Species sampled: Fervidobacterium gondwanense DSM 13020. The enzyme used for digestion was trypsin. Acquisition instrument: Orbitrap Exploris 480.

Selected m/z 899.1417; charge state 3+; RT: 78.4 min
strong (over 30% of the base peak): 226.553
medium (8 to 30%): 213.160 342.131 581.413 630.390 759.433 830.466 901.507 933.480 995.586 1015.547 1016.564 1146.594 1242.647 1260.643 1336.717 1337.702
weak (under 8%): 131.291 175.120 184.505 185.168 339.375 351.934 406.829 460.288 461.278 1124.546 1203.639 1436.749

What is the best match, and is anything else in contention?
VLLVRPETSPEDVGGMNAAEGILTAR, 0.99

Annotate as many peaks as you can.
  175.120 y1+
  185.168 a2+
  213.160 b2+
  342.131 int(PED)
  460.288 y4+
  581.413 b5+
  630.390 y6+
  759.433 y7+
  830.466 y8+
  901.507 y9+
  933.480 b18++
  995.586 b9+
  1015.547 y10+
  1146.594 y11+
  1242.647 y13-H2O+
  1260.643 y13+
  1336.717 b12+

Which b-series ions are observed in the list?
b2, b5, b9, b12 and b18.